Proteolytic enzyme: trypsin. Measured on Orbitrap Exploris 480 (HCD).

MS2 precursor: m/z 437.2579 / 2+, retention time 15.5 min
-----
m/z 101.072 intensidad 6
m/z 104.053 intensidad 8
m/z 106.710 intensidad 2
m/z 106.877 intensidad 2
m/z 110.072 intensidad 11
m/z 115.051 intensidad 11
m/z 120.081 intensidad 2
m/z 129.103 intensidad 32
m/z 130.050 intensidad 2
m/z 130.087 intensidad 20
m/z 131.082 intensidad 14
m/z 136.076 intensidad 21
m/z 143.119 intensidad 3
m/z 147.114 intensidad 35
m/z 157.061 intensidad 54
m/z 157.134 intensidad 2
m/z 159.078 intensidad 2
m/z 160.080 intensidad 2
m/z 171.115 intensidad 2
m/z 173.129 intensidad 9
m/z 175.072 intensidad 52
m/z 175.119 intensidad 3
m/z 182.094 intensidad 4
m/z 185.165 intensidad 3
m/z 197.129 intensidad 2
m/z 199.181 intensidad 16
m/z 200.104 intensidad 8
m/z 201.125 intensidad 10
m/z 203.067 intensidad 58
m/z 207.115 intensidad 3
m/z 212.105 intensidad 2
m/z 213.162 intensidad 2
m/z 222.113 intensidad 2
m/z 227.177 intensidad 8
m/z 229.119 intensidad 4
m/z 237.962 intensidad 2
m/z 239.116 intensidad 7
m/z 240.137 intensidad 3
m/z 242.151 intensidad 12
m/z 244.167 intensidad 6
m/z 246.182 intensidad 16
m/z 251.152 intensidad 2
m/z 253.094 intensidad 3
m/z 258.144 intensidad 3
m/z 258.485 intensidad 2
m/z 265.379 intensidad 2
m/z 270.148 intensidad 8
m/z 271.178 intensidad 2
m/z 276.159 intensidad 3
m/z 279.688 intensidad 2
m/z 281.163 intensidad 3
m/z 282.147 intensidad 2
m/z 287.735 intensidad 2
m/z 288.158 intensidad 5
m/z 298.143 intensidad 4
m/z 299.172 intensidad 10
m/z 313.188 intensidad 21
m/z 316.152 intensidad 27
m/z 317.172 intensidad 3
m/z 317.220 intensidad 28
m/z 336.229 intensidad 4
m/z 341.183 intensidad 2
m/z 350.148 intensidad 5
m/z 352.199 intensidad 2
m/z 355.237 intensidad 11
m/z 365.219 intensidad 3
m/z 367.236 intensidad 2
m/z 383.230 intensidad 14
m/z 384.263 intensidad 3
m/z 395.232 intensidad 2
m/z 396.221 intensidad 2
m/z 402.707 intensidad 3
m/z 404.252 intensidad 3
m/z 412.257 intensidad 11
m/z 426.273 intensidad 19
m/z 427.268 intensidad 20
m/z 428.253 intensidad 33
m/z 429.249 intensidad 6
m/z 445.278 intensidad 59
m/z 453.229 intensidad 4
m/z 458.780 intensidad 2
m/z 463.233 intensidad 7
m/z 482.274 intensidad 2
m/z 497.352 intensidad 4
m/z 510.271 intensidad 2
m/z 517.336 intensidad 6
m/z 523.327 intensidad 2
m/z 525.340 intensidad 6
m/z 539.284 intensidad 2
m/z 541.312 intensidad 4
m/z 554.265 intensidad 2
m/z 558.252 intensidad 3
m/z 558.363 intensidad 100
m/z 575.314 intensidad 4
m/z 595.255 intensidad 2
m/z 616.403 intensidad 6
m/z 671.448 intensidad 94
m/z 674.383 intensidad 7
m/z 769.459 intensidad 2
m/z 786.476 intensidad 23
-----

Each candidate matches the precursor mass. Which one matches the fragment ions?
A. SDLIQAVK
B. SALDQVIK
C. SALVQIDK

Answer: A
b and y ion matches: 11 for A, 4 for B and 3 for C.

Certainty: 99%
Assignments: 101.072 [imm Q]; 129.103 [y1-H2O]; 130.087 [y1-NH3]; 143.119 [int AV-CO]; 147.114 [y1]; 171.115 [int AV]; 175.072 [a2]; 199.181 [int LI-CO]; 200.104 [int QA]; 201.125 [int DL-CO]; 203.067 [b2]; 227.177 [int LI]; 229.119 [int DL]; 242.151 [int IQ]; 246.182 [y2]; 279.688 [y5^2]; 288.158 [a3]; 298.143 [b3-H2O]; 299.172 [int QAV]; 313.188 [int IQA]; 316.152 [b3]; 317.220 [y3]; 336.229 [y6^2]; 355.237 [int LIQ]; 412.257 [int IQAV]; 426.273 [int LIQA]; 427.268 [y4-H2O]; 428.253 [p-H2O^2]; 445.278 [y4]; 539.284 [b5-H2O]; 558.363 [y5]; 671.448 [y6]; 786.476 [y7]